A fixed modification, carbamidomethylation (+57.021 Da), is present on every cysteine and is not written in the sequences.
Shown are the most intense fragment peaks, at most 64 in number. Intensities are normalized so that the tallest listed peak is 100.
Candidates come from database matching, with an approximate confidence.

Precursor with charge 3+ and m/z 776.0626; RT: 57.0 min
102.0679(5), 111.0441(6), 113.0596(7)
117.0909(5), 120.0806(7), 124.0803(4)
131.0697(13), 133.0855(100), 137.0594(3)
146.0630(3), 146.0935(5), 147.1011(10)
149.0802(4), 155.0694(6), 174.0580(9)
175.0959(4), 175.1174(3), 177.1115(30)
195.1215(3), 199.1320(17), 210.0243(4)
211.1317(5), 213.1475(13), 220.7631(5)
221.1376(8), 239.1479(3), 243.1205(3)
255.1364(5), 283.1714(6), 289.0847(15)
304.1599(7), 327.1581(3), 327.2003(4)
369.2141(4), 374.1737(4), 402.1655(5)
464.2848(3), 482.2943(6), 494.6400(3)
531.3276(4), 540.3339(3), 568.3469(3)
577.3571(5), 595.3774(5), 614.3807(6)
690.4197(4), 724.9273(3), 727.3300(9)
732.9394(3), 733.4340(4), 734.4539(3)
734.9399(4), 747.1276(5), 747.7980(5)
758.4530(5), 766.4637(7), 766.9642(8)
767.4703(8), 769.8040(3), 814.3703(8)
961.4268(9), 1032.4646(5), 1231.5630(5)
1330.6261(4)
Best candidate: [Acetyl]-MDLPSLALIVGAAAFSPNPDER
How sure: secure, 99%
Modified residues: acetylation on the N-terminus | Chemical formula: C103H164N26O33S | Cleavages seen: 11 of 21 | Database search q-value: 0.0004 | Measured neutral mass: 2325.166 Da | Stretches of unproven order: P4-I9, G11-A13, P17-D20
Peak annotations: 120.0806 = F immonium | 146.0630 = a1 | 174.0580 = b1 | 175.1174 = y1 | 289.0847 = b2 | 304.1599 = y2 | 374.1737 = a3 | 402.1655 = b3 | 727.3300 = y6 | 814.3703 = y7 | 961.4268 = y8 | 1032.4646 = y9 | 1231.5630 = y12 | 1330.6261 = y13

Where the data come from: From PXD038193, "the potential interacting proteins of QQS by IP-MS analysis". The analysed material came from Arabidopsis thaliana. The digestion used trypsin. The spectra come from LTQ, and fragmentation was by HCD.